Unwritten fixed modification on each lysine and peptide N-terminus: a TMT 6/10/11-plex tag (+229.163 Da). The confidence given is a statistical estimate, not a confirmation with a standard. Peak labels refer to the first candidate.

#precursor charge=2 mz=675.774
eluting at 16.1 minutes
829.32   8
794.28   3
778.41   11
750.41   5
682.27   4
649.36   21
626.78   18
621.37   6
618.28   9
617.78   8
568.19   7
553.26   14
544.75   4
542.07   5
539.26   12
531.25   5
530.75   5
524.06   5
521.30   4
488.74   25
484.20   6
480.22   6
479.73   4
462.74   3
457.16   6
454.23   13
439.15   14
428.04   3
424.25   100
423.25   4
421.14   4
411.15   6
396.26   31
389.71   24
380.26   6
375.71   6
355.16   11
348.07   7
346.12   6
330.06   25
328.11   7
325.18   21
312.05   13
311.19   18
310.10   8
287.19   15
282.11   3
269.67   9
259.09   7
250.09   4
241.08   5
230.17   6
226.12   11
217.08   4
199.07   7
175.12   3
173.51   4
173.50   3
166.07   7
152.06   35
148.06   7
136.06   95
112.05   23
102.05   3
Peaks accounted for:
ion	m/z
y1 +E	148.06
b1 +G	287.19
b2 +H	424.25
b3 +P	521.30
b4 +Q	649.36
b4^2	325.18
b5 +E	778.41
b5^2	389.71
b6^2 +E	454.23
y2-H2O	259.09
y3-H3PO4	346.12
y7-H3PO4	829.32
b7-H3PO4^2	488.74
b8-H3PO4^2	553.26
a2	396.26
a4	621.37
a5	750.41
precursor-H3PO4^2	626.78
internal PQ	226.12
internal PQE	355.16
internal PQEE	484.20
imm E	102.05
whole tag	230.17
Best match: GHPQEES[+79.9663]EE [0.99]
Intensity explained: 48%
Cleavages seen: 7 of 8
Species: Homo sapiens
Peptide ends: one end was not made by the enzyme

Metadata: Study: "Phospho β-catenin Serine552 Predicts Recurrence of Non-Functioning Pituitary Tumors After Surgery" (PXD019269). The sample was sourced from Homo sapiens. The sample: material: pituitary tumour tissue; clinical group: non-functioning pituitary tumour; extract: TiO2 phosphopeptide enrichment; tmt channels: non-invasive/non-recurrent (126), invasive (127, 129), recurrent (130); fraction: bRPLC fraction 9. The protein sample was treated with trypsin for digestion. Instrument: LTQ Orbitrap; fragmentation: HCD.